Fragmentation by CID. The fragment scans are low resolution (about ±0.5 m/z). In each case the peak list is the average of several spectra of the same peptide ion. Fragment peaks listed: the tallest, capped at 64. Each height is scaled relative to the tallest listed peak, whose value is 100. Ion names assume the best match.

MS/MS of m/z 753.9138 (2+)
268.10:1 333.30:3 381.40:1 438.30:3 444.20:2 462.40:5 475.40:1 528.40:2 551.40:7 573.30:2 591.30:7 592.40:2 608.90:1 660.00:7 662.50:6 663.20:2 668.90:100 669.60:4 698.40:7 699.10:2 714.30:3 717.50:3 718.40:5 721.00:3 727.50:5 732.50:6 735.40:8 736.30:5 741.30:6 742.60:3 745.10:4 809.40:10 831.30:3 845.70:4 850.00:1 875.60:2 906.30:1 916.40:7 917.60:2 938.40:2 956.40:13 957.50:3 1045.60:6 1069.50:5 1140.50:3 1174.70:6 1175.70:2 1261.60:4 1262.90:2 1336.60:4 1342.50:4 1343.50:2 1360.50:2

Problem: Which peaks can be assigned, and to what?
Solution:
  333.30 y3 +SVK
  462.40 y4 +E
  591.30 y5 +E
  662.50 y6 +A
  809.40 y7 +F
  956.40 y8 +F
  1069.50 y9 +I
  1140.50 y10 +A
  1336.60 y12 +PV
  668.90 y12^2
  718.40 y13^2 +V
  438.30 b5
  551.40 b6 +I
  698.40 b7 +F
  916.40 b9 +FA
  1045.60 b10 +E
  1174.70 b11 +E
  1261.60 b12 +S
  573.30 y5-H2O
  938.40 y8-H2O
  745.10 precursor-H2O^2
  592.40 y5 isotope
  917.60 b9 isotope
  957.50 y8 isotope
  1175.70 b11 isotope

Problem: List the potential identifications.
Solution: {"AVPVAIFFAEESVK": 0.99}

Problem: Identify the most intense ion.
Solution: m/z 668.90 is identified as y12^2, representing the last 12 residues (PVAIFFAEESVK), charge 2+.